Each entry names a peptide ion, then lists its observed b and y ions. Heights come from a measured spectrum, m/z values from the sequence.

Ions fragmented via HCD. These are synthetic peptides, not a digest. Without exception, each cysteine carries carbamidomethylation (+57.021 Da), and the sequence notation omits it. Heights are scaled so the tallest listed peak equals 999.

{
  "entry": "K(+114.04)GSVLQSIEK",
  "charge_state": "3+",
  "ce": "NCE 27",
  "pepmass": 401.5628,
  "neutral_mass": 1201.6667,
  "mass": [903.515,816.483,814.442,727.410,717.414,604.330,599.351,486.267,476.271,452.261,389.239,387.199,364.208,359.211,302.669,300.167,276.155,238.639,147.113],
  "intensity": [10,10,20,30,290,480,300,999,709,10,140,350,10,50,30,140,240,20,200],
  "ion": ["y8","y7","b7","b6","y6","y5","b5","b4","y4","y8++","y3","b3","b6++","y6++","y5++","b2","y2","y4++","y1"]
}

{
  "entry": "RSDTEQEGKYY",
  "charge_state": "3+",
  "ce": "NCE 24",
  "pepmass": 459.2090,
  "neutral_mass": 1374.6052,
  "mass": [1031.475,903.380,846.359,787.362,717.316,659.304,597.773,589.258,530.261,516.241,473.239,460.215,423.683,394.185,359.167,345.145,330.155,295.132,244.140,182.081],
  "intensity": [20,20,10,190,230,490,200,999,509,20,40,739,50,160,220,130,20,110,20,180],
  "ion": ["b9","b8","b7","y6","b6","y5","b10++","b5","y4","b9++","y3","b4","b7++","y6++","b3","y2","y5++","b5++","b2","y1"]
}

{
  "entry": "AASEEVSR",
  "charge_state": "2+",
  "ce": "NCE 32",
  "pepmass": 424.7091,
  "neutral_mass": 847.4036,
  "mass": [777.374,706.337,619.305,490.262,361.219,262.151,230.114,175.119,143.081],
  "intensity": [130,999,290,549,260,150,60,140,290],
  "ion": ["y7","y6","y5","y4","y3","y2","b3","y1","b2"]
}

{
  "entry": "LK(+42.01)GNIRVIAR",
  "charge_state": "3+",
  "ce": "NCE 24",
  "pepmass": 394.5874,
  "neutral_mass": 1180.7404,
  "mass": [534.835,458.309,449.783,421.272,284.197,175.119],
  "intensity": [869,10,999,20,60,20],
  "ion": ["y9++","y4","y8++","y7++","b2","y1"]
}

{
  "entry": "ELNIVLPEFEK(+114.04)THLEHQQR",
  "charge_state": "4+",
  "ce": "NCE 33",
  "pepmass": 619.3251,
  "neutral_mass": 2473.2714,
  "mass": [1048.528,1003.016,953.999,953.482,947.481,896.940,848.414,810.422,783.892,710.358,697.338,645.837,636.335,635.990,598.296,569.329,568.295,470.261,357.177,243.134,175.119],
  "intensity": [80,80,150,190,90,989,240,170,400,150,150,100,130,80,999,50,140,100,180,100,110],
  "ion": ["y8","y15++","b15++","y14++","y7","y13++","y12++","y6","y11++","y10++","y5","y9++","b15+++","y14+++","y13+++","b5","y4","b4","b3","b2","y1"]
}

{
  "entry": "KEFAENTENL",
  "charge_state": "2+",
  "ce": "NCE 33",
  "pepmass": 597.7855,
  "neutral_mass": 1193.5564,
  "mass": [1063.469,949.426,820.384,719.336,605.293,476.250,405.213,258.145,246.145,132.102],
  "intensity": [182,242,212,121,242,212,242,212,666,999],
  "ion": ["b9","b8","b7","b6","b5","b4","b3","b2","y2","y1"]
}

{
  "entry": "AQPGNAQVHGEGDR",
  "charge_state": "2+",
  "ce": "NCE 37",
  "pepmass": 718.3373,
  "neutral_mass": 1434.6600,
  "mass": [1236.572,1139.519,1082.497,968.454,897.417,769.359,670.290,618.789,570.263,541.752,533.231,484.731,476.210,468.220,347.167,200.103,175.119],
  "intensity": [999,170,100,240,270,410,779,899,160,80,549,60,60,190,180,360,250],
  "ion": ["y12","y11","y10","y9","y8","y7","y6","y12++","y11++","y10++","y5","y9++","y4","b5","y3","b2","y1"]
}

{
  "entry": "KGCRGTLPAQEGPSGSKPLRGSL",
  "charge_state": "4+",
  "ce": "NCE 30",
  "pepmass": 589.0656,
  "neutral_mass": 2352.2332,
  "mass": [792.383,790.923,773.409,748.867,742.397,706.878,642.849,642.393,628.314,599.803,578.328,549.817,535.282,527.618,471.253,435.734,387.208,321.700,132.102],
  "intensity": [250,416,333,83,750,250,250,999,166,166,500,166,250,583,166,83,333,250,166],
  "ion": ["b16++","y16++","b7","b15++","y15++","y14++","y13++","y6","b12++","b11++","y12++","y11++","b10++","y16+++","b9++","b8++","b7++","y6++","y1"]
}

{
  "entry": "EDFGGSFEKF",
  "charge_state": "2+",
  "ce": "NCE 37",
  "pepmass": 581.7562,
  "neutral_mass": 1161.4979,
  "mass": [1033.463,918.436,771.367,714.346,657.324,593.220,570.292,423.224,392.145,294.181,245.077,166.086],
  "intensity": [30,100,450,160,80,20,130,250,20,999,549,300],
  "ion": ["y9","y8","y7","y6","y5","b6","y4","y3","b3","y2","b2","y1"]
}

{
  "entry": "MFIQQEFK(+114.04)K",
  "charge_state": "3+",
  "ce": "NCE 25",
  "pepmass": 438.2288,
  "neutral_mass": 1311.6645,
  "mass": [921.479,793.420,665.362,648.317,591.319,536.319,520.259,517.785,461.243,397.214,392.200,389.251,279.116,147.113],
  "intensity": [440,719,639,180,490,769,180,440,180,70,330,250,999,290],
  "ion": ["y6","y5","y4","b5","y8++","y3","b4","y7++","y6++","y5++","b3","y2","b2","y1"]
}

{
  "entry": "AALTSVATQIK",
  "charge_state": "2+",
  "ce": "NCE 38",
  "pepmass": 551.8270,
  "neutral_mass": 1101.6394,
  "mass": [1031.609,960.572,847.488,746.441,659.409,560.340,543.314,489.303,444.245,388.255,357.213,330.208,260.197,256.166,147.113,143.081],
  "intensity": [10,120,799,939,480,999,60,669,20,270,200,10,380,430,290,739],
  "ion": ["y10","y9","y8","y7","y6","y5","b6","y4","b5","y3","b4","y6++","y2","b3","y1","b2"]
}

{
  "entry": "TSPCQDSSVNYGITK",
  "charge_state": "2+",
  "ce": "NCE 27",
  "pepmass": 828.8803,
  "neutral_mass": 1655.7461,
  "mass": [1468.674,1371.621,1211.590,1083.532,968.505,881.473,794.441,778.357,734.840,695.372,686.314,581.329,418.266,248.160,189.087],
  "intensity": [20,20,60,60,50,20,20,40,999,40,40,20,30,40,10],
  "ion": ["y13","y12","y11","y10","y9","y8","y7","y14++","y13++","y6","y12++","y5","y4","y2","b2"]
}